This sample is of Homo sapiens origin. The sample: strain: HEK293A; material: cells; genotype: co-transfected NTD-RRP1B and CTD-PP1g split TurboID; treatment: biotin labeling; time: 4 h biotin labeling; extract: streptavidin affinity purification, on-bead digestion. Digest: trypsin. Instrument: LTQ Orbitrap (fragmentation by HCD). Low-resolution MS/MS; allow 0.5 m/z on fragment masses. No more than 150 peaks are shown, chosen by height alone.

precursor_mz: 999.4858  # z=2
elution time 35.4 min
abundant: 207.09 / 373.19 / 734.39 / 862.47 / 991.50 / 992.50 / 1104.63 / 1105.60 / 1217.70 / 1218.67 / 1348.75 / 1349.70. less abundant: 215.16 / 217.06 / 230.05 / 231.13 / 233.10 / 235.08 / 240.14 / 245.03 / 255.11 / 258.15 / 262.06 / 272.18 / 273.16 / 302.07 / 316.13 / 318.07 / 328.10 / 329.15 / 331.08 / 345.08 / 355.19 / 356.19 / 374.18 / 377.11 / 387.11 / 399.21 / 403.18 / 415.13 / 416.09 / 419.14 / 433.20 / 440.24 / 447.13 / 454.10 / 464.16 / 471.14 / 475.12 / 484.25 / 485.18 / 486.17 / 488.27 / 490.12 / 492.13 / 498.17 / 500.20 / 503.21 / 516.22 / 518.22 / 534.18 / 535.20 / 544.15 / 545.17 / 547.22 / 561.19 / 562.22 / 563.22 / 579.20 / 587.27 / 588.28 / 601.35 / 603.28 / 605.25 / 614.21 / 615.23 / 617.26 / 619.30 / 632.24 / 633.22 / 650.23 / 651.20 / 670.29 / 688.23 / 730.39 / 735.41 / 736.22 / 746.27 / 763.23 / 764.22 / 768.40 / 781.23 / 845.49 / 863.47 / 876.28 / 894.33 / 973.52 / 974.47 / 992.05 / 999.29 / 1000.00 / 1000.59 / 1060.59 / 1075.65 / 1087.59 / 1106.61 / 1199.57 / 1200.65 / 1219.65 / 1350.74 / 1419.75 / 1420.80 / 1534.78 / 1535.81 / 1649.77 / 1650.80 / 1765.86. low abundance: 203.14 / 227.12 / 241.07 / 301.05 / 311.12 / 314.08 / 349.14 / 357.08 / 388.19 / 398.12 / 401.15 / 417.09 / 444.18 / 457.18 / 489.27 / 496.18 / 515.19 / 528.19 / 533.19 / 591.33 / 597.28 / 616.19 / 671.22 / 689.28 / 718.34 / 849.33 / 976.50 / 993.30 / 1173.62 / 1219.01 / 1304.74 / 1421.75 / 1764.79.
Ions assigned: 207.09 is a2; 217.06 is b2-H2O; 235.08 is b2; 255.11 is y2-NH3; 272.18 is y2; 331.08 is b3-H2O; 349.14 is b3; 355.19 is y3-H2O; 373.19 is y3; 374.18 is y3 iso1; 447.13 is b4-NH3; 464.16 is b4; 471.14 is y4-NH3; 488.27 is y4; 489.27 is y4 iso1; 561.19 is b5-H2O; 562.22 is b5-NH3; 563.22 is b5-NH3 iso1; 579.20 is b5; 587.27 is y5; 588.28 is y5 iso1; 632.24 is b6-H2O; 633.22 is b6-NH3; 650.23 is b6; 651.20 is b6 iso1; 734.39 is y6; 735.41 is y6 iso1; 763.23 is b7-H2O; 781.23 is b7; 845.49 is y7-NH3; 862.47 is y7; 863.47 is y7 iso1; 876.28 is b8-H2O; 894.33 is b8; 973.52 is y8-H2O; 991.50 is y8; 1087.59 is y9-NH3; 1104.63 is y9; 1105.60 is y9 iso1; 1217.70 is y10; 1218.67 is y10 iso1; 1348.75 is y11; 1349.70 is y11 iso1; 1419.75 is y12; 1420.80 is y12 iso1; 1534.78 is y13; 1535.81 is y13 iso1; 1649.77 is y14; 1650.80 is y14 iso1
Likeliest peptide: SFNDDAMLIEKFVDTPR (near certain, 99%)
Calculated monoisotopic mass: 1996.9564 Da
Precursor mass error: +0.3 ppm
Intensity explained: 59%
Bond coverage: 14 of 16
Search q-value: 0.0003
Measured neutral mass: 1996.957 Da
Residues whose order the peaks leave open: S1-F2, P16-R17